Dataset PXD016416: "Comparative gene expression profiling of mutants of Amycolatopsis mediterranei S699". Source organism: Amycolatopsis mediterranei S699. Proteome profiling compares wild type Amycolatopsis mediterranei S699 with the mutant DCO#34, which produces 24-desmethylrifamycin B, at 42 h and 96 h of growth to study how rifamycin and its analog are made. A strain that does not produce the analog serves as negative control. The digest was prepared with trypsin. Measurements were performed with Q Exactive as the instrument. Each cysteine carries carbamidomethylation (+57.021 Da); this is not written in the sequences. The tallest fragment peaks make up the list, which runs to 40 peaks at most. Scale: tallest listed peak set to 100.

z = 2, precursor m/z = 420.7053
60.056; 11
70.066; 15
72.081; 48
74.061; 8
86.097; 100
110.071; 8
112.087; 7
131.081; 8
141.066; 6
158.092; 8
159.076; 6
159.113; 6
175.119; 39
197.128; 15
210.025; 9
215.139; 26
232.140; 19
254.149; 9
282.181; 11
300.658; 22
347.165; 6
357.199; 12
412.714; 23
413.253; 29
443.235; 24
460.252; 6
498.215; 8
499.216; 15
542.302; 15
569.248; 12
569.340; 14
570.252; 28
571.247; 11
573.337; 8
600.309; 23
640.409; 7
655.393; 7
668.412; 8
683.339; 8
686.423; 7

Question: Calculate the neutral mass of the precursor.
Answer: With 1.00728 as the proton mass, (m/z − 1.00728) × 2 = 839.396 Da.

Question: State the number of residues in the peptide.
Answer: 7 residues.

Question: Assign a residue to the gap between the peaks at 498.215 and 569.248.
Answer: The spacing of 71.033 matches alanine (A), whose residue mass is 71.037.

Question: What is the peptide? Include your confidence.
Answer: GTIAYCR (confidence 0.95)

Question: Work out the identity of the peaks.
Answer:
m/z 74.061: imm. T
m/z 86.097: imm. L/I
m/z 112.087: imm. R-NH3
m/z 131.081: a2
m/z 141.066: b2-H2O
m/z 158.092: y1-NH3
m/z 159.076: b2
m/z 175.119: y1
m/z 254.149: b3-H2O
m/z 498.215: y3
m/z 569.248: y4

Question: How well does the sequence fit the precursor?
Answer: The theoretical m/z is 420.7053, which gives an error of +0.1 ppm.

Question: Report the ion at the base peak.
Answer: The identity of the m/z 86.097 peak is imm. L/I: the immonium ion of leucine or isoleucine.

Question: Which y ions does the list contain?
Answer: y1, y3 and y4.

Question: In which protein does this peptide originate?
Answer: Sulfurtransferase (RAM_46225, A0A9R0P7P1), residues 228 to 234.